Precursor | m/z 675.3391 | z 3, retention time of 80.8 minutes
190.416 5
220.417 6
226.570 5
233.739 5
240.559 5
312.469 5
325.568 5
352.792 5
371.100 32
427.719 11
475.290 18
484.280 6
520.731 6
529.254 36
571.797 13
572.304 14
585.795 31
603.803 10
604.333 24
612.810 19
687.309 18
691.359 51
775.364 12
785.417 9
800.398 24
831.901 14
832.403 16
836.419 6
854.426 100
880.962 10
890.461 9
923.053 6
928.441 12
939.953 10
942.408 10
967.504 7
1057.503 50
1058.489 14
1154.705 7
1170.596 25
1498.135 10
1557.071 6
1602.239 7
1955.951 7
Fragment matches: 475.29 y4; 604.33 y5 +Q(+0.98); 691.36 y6 +S; 854.43 y7 +Y; 427.72 y7^2; 967.50 y8 +I; 612.81 y10^2 +QE; 687.31 b6; 800.40 b7 +I; 928.44 b8 +Q; 1057.50 b9 +E; 1170.60 b10 +I; 836.42 y7-18; 603.80 y10-18^2; 880.96 y15-18^2; 484.28 EQII internal
Proposed sequence: NMAEQIIQEIYSQ(+0.98)IQSK, highly likely, 95%
Elemental formula: C87H142N22O31S
Monoisotopic mass: 2022.9932 Da
Precursor mass error: +1.1 ppm
Bonds covered: 8 of 16
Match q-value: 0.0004
Observed mass: 2022.995 Da
Residues the ladder does not order: N1-I6, I14-K17

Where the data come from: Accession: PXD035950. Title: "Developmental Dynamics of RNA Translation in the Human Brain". The sample is from Homo sapiens. Sample details: material: cerebral cortex; time: adult. Cleavage enzyme: trypsin. Which instrument and fragmentation? LTQ Orbitrap Velos and CID.